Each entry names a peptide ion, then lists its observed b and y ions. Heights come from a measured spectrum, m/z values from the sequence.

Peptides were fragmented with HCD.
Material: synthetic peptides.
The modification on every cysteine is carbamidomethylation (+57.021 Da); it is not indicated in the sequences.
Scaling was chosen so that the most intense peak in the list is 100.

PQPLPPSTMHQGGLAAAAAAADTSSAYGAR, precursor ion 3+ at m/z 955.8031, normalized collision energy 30
175.119 5 y1
226.119 100 b2
303.178 5 y3
323.171 12 b3
436.255 23 b4
466.241 5 y4
533.308 2 b5
537.278 2 y5
624.310 5 y6
711.342 8 y7
721.366 1 b14²⁺
756.885 2 b15²⁺
812.390 24 y8
863.441 2 b18²⁺
927.417 17 y9
958.964 3 y21²⁺
998.454 21 y10
1069.491 27 y11
1140.528 19 y12
1167.051 5 y25²⁺
1211.565 14 y13
1215.577 52 y26²⁺
1282.602 11 y14
1320.645 12 y28²⁺
1353.639 8 y15
1424.676 5 y16
1779.862 2 y20

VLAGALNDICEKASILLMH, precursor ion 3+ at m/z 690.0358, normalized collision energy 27
156.077 16 y1
213.160 38 b2
284.197 8 b3
287.117 11 y2
341.218 2 b4
400.201 7 y3
412.255 2 b5
513.285 4 y4
657.849 2 y11²⁺
713.401 2 y6
715.363 2 y12²⁺
772.384 14 y13²⁺
784.439 2 y7
828.926 20 y14²⁺
864.445 7 y15²⁺
892.955 36 y16²⁺
928.474 100 y17²⁺
985.016 7 y18²⁺
1201.607 3 y10

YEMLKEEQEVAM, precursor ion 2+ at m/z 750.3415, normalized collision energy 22
150.058 25 y1
221.095 76 y2
293.113 34 b2
320.164 9 y3
424.154 15 b3
449.206 4 y4
526.242 5 b8²⁺
537.238 12 b4
577.265 6 y5
590.763 100 b9²⁺
604.289 1 y10²⁺
640.297 58 b10²⁺
665.333 5 b5
675.816 40 b11²⁺
706.308 1 y6
794.375 3 b6
835.350 1 y7
923.418 6 b7
963.445 7 y8
1051.476 9 b8
1076.529 4 y9
1180.519 35 b9
1207.570 8 y10
1279.588 36 b10
1350.625 8 b11

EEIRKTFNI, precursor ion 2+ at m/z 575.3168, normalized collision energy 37
132.102 59 y1
246.145 75 y2
259.092 100 b2
379.214 23 b6²⁺
389.732 20 y6²⁺
446.274 30 y7²⁺
452.748 58 b7²⁺
509.769 86 b8²⁺
528.278 63 b4
656.373 81 b5
757.420 56 b6
778.457 52 y6
891.541 48 y7
904.489 100 b7
1018.532 80 b8